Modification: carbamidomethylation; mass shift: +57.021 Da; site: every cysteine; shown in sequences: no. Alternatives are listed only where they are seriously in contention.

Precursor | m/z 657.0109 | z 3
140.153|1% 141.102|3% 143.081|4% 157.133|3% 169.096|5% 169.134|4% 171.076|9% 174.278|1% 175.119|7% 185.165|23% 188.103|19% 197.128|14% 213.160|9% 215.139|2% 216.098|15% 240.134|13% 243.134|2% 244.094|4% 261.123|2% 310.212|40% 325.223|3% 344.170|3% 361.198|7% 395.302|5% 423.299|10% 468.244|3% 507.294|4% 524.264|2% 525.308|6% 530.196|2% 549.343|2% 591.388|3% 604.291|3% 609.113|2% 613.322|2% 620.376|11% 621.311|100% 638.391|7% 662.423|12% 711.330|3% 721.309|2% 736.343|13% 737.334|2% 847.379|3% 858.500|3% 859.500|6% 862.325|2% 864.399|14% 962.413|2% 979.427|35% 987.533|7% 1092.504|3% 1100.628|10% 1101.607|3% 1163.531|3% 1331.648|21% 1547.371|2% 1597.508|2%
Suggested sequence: NTPVLIPAAIDQDPYWR
Reliability: 99%
PTMs: none
Molecular formula: C91H137N23O26
Intensity explained: 84%
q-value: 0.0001
Ions assigned:
140.153|1% [?] 141.102|3% [PA-CO internal] 143.081|4% [AA internal] 157.133|3% [?] 169.096|5% [PA internal] 169.134|4% [PV-CO internal] 171.076|9% [?] 174.278|1% [?] 175.119|7% [y1] 185.165|23% [VL-CO internal] 188.103|19% [a2] 197.128|14% [PV internal] 213.160|9% [VL internal] 215.139|2% [?] 216.098|15% [b2] 240.134|13% [PAA internal] 243.134|2% [?] 244.094|4% [DQ internal] 261.123|2% [PY internal] 310.212|40% [PVL internal] 325.223|3% [?] 344.170|3% [y2-NH3] 361.198|7% [y2] 395.302|5% [?] 423.299|10% [PVLI internal] 468.244|3% [PAAID internal] 507.294|4% [b5-H2O] 524.264|2% [y3] 525.308|6% [b5] 530.196|2% [?] 549.343|2% [?] 591.388|3% [PVLIPA internal] 604.291|3% [y4-NH3] 609.113|2% [?] 613.322|2% [?] 620.376|11% [b6-H2O] 621.311|100% [y4] 638.391|7% [b6] 662.423|12% [?] 711.330|3% [?] 721.309|2% [?] 736.343|13% [y5] 737.334|2% [?] 847.379|3% [y6-NH3] 858.500|3% [?] 859.500|6% [b9-H2O] 862.325|2% [?] 864.399|14% [y6] 962.413|2% [y7-NH3] 979.427|35% [y7] 987.533|7% [?] 1092.504|3% [y8] 1100.628|10% [?] 1101.607|3% [?] 1163.531|3% [y9] 1331.648|21% [y11] 1547.371|2% [?] 1597.508|2% [?]

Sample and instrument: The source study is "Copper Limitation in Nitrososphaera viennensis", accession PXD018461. Sample from Nitrososphaera viennensis EN76. Digestion protease: trypsin. Spectrometer: Q Exactive Plus. Where isotope peaks gave a fragment's charge, it was converted to its singly charged m/z.